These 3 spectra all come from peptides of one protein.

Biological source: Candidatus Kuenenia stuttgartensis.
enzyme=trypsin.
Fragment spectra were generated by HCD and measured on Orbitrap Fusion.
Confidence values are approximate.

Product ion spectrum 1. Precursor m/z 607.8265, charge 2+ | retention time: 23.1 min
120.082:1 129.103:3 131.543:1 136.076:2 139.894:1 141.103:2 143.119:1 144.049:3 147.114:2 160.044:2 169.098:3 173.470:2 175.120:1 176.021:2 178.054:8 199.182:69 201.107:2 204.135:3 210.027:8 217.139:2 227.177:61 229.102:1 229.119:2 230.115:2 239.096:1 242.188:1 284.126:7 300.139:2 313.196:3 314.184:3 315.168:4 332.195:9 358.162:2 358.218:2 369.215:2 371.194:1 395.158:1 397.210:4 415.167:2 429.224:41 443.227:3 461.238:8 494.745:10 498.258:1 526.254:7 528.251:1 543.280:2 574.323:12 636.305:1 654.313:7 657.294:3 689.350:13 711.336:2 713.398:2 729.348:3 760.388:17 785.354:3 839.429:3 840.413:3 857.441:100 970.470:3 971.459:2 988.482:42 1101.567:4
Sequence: IIMPADLEQGK, probability 99%
What each peak is: {"129.103": "y(1)-H2O", "141.103": "int. PA-CO", "147.114": "y(1)", "169.098": "int. PA", "199.182": "a(2)", "201.107": "int. MP-CO", "204.135": "y(2)", "227.177": "b(2)", "229.102": "int. MP", "229.119": "int. DL", "284.126": "int. PAD", "300.139": "int. MPA", "314.184": "y(3)-H2O", "315.168": "y(3)-NH3", "332.195": "y(3)", "358.162": "int. DLE", "358.218": "b(3)", "371.194": "int. LEQ", "397.210": "int. PADL", "415.167": "int. MPAD", "429.224": "y(8)++", "443.227": "y(4)-H2O", "461.238": "y(4)", "494.745": "y(9)++", "526.254": "int. PADLE", "574.323": "y(5)", "654.313": "int. PADLEQ", "689.350": "y(6)", "760.388": "y(7)", "839.429": "y(8)-H2O", "840.413": "y(8)-NH3", "857.441": "y(8)", "970.470": "y(9)-H2O", "971.459": "y(9)-NH3", "988.482": "y(9)", "1101.567": "y(10)"}

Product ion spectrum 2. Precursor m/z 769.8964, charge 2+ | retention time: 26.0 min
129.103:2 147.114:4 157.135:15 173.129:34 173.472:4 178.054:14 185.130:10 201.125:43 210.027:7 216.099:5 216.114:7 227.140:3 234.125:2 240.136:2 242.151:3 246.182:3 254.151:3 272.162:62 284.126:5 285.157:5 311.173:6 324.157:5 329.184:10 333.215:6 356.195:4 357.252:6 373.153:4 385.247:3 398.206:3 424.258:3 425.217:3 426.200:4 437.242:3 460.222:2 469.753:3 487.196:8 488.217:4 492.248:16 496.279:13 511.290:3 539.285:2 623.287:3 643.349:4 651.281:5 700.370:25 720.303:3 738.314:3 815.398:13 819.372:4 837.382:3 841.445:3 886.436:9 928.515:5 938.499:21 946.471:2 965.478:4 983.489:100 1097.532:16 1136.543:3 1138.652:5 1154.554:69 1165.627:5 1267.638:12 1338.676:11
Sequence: SIAIGNPADGFYSVK, probability 99%
What each peak is: {"129.103": "y(1)-H2O", "147.114": "y(1)", "157.135": "int. IA-CO", "173.129": "a(2)", "185.130": "int. IA", "201.125": "b(2)", "242.151": "int. AIG", "246.182": "y(2)", "254.151": "b(3)-H2O", "272.162": "b(3)", "284.126": "int. PAD", "285.157": "int. IGN", "333.215": "y(3)", "356.195": "int. AIGN", "357.252": "a(4)", "385.247": "b(4)", "424.258": "b(5)-H2O", "488.217": "int. PADGF", "492.248": "y(9)++", "496.279": "y(4)", "539.285": "b(6)-NH3", "643.349": "y(5)", "651.281": "int. PADGFY", "700.370": "y(6)", "815.398": "y(7)", "886.436": "y(8)", "965.478": "y(9)-H2O", "983.489": "y(9)", "1097.532": "y(10)", "1136.543": "y(11)-H2O", "1154.554": "y(11)", "1267.638": "y(12)", "1338.676": "y(13)"}

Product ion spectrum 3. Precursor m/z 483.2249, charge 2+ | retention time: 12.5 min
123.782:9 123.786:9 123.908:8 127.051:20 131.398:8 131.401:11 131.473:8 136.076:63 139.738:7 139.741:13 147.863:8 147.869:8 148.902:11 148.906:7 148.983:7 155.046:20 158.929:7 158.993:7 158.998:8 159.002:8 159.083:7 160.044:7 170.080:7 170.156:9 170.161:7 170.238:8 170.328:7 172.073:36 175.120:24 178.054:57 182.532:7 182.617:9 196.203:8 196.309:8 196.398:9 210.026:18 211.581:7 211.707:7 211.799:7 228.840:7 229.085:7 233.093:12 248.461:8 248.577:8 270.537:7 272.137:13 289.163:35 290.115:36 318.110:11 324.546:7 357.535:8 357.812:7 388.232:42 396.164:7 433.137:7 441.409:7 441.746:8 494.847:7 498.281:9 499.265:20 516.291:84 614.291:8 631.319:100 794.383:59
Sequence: GNYDQVNR, probability 99%
What each peak is: {"136.076": "Y immonium", "155.046": "b(2)-NH3", "172.073": "b(2)", "175.120": "y(1)", "272.137": "y(2)-NH3", "289.163": "y(2)", "318.110": "b(3)-NH3", "388.232": "y(3)", "433.137": "b(4)-NH3", "498.281": "y(4)-H2O", "499.265": "y(4)-NH3", "516.291": "y(4)", "614.291": "y(5)-NH3", "631.319": "y(5)", "794.383": "y(6)"}

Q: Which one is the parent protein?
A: Threonine synthase (thrC, Q1PUL7, Kuenenia stuttgartiensis).

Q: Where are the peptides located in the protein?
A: IIMPADLEQGK (162-172), GNYDQVNR (188-195), SIAIGNPADGFYSVK (306-320).

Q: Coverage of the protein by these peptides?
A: In residues: 34 of 422, or 8%.